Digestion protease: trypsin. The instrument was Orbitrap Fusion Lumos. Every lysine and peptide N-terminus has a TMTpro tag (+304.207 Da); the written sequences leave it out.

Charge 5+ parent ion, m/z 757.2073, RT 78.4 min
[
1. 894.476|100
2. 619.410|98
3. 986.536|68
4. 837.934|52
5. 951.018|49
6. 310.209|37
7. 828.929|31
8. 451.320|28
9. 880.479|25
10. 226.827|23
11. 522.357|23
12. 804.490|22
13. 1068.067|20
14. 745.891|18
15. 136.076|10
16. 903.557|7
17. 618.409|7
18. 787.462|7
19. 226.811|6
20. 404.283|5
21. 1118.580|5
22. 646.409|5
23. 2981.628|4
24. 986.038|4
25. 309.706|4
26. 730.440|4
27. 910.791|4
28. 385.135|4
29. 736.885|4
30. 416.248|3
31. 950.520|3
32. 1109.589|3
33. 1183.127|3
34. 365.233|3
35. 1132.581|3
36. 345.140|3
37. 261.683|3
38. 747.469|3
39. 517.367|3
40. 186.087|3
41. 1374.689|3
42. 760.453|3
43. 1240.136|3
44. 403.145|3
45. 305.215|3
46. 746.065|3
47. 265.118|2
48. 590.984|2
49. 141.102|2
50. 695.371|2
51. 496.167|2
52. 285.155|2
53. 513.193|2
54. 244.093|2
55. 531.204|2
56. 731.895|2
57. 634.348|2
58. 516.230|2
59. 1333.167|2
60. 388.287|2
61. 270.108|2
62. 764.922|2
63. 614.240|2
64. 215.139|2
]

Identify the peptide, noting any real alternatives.
VLENAEGDRTTPSIIAYTQDGETLVGQPAK
Estimated confidence: 0.99

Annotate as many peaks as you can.
894.476 (b14²⁺), 619.410 (y3), 986.536 (b16²⁺), 837.934 (b13²⁺), 951.018 (b15²⁺), 310.209 (y3²⁺), 828.929 (b13-H2O²⁺), 451.320 (y1), 522.357 (y2), 804.490 (y5), 1068.067 (b17²⁺), 745.891 (b11²⁺), 136.076 (Imm-Y), 903.557 (y6), 618.409 (a3), 787.462 (y5-NH3), 404.283 (b1), 646.409 (b3), 730.440 (y4-NH3), 736.885 (b11-H2O²⁺), 1109.589 (b18-H2O²⁺), 1132.581 (b8), 345.140 (int. TQD), 261.683 (y2²⁺), 747.469 (y4), 517.367 (b2), 186.087 (int. NA), 1374.689 (b23-H2O²⁺), 760.453 (b4), 1240.136 (b20²⁺), 403.145 (int. DGET), 305.215 (intact tag), 265.118 (int. YT), 695.371 (b10²⁺), 285.155 (int. VGQ), 244.093 (int. EN), 1333.167 (b22²⁺), 764.922 (y12-H2O²⁺), 215.139 (int. TL)

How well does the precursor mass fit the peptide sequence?
Referenced to the computed m/z of 757.2079, the error is -0.8 ppm.

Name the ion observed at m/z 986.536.
The ion b16²⁺ gives the peak at m/z 986.536; it corresponds to the first 16 residues (VLENAEGDRTTPSIIA), charge 2+.

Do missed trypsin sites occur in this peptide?
1 (after R9).

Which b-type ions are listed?
b1, b2, b3, b4, b8, b10, b11, b13, b14, b15, b16, b17, b20 and b22.